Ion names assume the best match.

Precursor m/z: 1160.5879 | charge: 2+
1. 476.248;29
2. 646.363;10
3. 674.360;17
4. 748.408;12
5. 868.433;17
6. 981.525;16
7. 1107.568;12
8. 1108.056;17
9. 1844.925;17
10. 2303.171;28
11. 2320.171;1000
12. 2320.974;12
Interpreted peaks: 674.360 [y6], 868.433 [y8], 981.525 [y9], 1844.925 [y17], 476.248 [b4], 646.363 [b6], 1108.056 [y20-H2O++], 2320.171 [prec]
Likeliest peptide: SFQIIGTYAQTELGHGSNLQR (90%)
Modifications: none
Chemical formula: C101H158N30O33
Precursor error: +0.2 ppm
Cleavages seen: 5 of 20
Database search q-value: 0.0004
Residues the ladder does not order: S1-I4, I5-G6, T7-E12, G14-H15, G16-R21

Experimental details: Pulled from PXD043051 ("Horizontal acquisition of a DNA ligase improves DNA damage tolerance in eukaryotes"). Derived from Adineta vaga. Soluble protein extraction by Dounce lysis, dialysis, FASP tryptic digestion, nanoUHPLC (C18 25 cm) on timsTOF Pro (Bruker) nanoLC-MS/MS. Recorded for this sample: material: whole animal soluble protein extract. The digesting enzyme was trypsin. Analysis was carried out on timsTOF Pro.